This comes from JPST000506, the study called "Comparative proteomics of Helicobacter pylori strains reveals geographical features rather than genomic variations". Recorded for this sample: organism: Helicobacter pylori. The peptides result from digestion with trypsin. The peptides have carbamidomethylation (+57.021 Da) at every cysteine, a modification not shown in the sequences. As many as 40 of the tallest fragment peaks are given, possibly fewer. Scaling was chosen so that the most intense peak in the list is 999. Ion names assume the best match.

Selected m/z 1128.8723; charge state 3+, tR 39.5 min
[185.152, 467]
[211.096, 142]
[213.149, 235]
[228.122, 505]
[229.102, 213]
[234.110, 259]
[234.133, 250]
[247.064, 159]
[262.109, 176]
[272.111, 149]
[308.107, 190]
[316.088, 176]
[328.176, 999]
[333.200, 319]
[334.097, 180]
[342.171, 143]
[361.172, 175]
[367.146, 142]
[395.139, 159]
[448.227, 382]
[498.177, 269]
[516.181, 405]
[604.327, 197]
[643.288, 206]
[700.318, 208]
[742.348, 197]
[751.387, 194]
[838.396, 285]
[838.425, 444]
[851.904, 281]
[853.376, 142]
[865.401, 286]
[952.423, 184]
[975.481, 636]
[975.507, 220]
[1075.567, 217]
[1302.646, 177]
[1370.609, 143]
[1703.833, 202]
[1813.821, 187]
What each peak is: y6 at 604.327; y7 at 751.387; y8 at 838.425; y16 2+ at 851.904; b8 at 853.376; y9 at 975.481; y12 at 1302.646; y17-H2O at 1813.821
Peptide: VIDMSSGYLNLNFVEPSSEDIVHSFGVDVSK - 60%; or anything else - 40%
Neutral mass: 3383.595 Da